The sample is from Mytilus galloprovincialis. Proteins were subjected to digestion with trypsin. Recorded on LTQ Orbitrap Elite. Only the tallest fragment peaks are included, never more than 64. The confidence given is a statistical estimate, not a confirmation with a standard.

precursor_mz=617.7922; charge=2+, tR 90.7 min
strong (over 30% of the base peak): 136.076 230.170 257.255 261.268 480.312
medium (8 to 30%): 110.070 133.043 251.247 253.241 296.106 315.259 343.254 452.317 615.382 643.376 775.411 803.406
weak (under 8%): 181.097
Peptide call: (+229.16)-IHYC(+57.02)YYS (95%)
Modified residues: a TMT 6/10/11-plex tag on the N-terminus and carbamidomethylation on C4 | Share of listed intensity explained: 73% | Bonds covered: 4 of 6 | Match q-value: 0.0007 | Neutral mass: 1233.570 Da | Stretches of unproven order: Y5-S7
What each peak is: {"110.070": "immonium H", "133.043": "immonium C(cam)", "136.076": "immonium Y", "230.170": "intact tag", "315.259": "a_1", "343.254": "b_1", "452.317": "a_2", "480.312": "b_2", "615.382": "a_3", "643.376": "b_3", "775.411": "a_4", "803.406": "b_4"}